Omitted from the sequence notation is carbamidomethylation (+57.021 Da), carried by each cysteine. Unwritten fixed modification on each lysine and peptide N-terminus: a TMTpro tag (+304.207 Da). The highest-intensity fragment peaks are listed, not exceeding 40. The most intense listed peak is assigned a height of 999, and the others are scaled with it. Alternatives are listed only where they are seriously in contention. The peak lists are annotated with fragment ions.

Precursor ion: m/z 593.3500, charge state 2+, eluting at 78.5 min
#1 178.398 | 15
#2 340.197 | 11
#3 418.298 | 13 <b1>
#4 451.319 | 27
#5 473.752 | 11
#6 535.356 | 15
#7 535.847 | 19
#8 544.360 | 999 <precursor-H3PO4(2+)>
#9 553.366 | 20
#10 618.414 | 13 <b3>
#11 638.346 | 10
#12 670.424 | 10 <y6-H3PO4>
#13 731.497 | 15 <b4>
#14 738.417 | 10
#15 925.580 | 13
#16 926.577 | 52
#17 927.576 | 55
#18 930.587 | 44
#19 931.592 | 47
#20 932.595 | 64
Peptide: LVTLLS[Phospho]R, 80%; else LVTLIS[Phospho]R, 5%
The sequence fits with Ile and with Leu.
Measured neutral mass: 1184.685 Da

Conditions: organism=Homo sapiens. Conditions of this sample: extract: phosphopeptide enrichment (Fe-NTA). Digestion of the proteins employed trypsin. Measured on Orbitrap Fusion Lumos (HCD).